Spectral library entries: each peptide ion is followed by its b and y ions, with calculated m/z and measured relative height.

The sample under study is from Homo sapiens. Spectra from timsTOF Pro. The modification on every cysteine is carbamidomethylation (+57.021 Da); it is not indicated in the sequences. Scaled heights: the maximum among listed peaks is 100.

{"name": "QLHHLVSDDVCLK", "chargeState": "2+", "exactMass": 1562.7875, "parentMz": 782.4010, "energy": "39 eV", "data": [[516.268, 100.00, "b4"], [519.296, 12.50, "y4"], [629.352, 67.48, "b5"], [634.323, 66.26, "y5"], [935.450, 50.00, "y8"], [1048.534, 46.24, "y9"]]}

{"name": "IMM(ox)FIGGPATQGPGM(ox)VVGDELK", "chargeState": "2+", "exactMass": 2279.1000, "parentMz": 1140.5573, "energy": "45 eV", "data": [[260.197, 83.35, "y2"], [561.288, 58.35, "y5"], [652.320, 57.13, "b5"], [709.341, 58.35, "b6"], [759.425, 100.00, "y7"], [766.363, 13.10, "b7"], [1117.556, 41.67, "y11"], [1220.580, 25.00, "b12"], [1245.614, 59.52, "y12"]]}

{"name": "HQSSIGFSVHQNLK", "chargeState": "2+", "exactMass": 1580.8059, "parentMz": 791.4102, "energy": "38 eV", "data": [[260.197, 98.24, "y2"], [353.157, 100.00, "b3"], [502.298, 78.96, "y4"], [553.273, 100.00, "b5"], [639.357, 85.99, "y5"], [943.463, 42.11, "b9"], [1316.696, 63.13, "y12"]]}

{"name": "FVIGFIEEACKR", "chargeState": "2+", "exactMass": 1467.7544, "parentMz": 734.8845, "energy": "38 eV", "data": [[247.144, 86.77, "b2"], [303.214, 53.32, "y2"], [360.228, 42.29, "b3"], [417.250, 29.52, "b4"], [463.245, 26.00, "y3"], [534.282, 40.53, "y4"], [564.318, 4.85, "b5"], [663.324, 100.00, "y5"], [677.402, 15.86, "b6"], [792.367, 73.14, "y6"], [905.451, 38.77, "y7"], [935.487, 4.85, "b8"], [1052.519, 36.13, "y8"], [1109.541, 18.95, "y9"], [1222.625, 27.32, "y10"], [1321.693, 11.90, "y11"]]}